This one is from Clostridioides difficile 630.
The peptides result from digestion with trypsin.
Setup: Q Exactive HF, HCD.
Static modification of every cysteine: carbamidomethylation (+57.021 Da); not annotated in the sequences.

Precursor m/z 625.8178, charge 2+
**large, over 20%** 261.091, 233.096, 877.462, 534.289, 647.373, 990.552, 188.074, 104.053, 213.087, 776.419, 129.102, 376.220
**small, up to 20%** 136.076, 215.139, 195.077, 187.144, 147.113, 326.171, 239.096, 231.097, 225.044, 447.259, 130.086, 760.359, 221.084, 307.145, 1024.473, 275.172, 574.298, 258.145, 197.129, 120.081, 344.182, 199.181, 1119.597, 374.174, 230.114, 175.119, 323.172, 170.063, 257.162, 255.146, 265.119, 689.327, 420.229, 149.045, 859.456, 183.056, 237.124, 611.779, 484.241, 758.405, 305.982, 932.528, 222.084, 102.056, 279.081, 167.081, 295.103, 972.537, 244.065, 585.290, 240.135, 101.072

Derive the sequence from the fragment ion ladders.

Taking the precursor at m/z 625.8178 with its charge of 2+, we get a neutral mass of 1249.621 Da.

The y ions, taken from the C-terminus, build up from water plus a proton (19.018):
y1 147.113: +128.095 = K
y2 275.172: +128.059 = Q
y3 376.220: +101.048 = T
y4 447.259: +71.039 = A
y5 534.289: +87.030 = S
y6 647.373: +113.084 = L/I
y7 776.419: +129.046 = E
y8 877.462: +101.043 = T
y9 990.552: +113.090 = L/I
y10 1119.597: +129.045 = E
Remainder from the last y ion to MH+: 131.03 = M

The b ions, taken from the N-terminus, build up from a proton (1.007):
b2 261.091: +260.084 = perhaps E + M (order unknown)
b3 374.174: +113.083 = L/I

We match the spectrum to MEITEISATQK, calculated mass 1249.622 Da. These steps cannot tell L from I.

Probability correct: 99%
Assignments: {"b2": 261.091, "a2": 233.096, "y8": 877.462, "y5": 534.289, "y6": 647.373, "y9": 990.552, "M immonium": 104.053, "int TE-H2O": 213.087, "y7": 776.419, "y1-H2O": 129.102, "y3": 376.220, "int IT": 215.139, "int IT-CO": 187.144, "y1": 147.113, "int EIT-H2O": 326.171, "int TE": 231.097, "y4": 447.259, "y1-NH3": 130.086, "y2": 275.172, "y2-NH3": 258.145, "int IT-H2O": 197.129, "int EIT": 344.182, "y10": 1119.597, "b3": 374.174, "int TQ": 230.114, "y2-H2O": 257.162, "y8-H2O": 859.456, "y7-H2O": 758.405, "E immonium": 102.056, "y9-H2O": 972.537, "Q immonium": 101.072}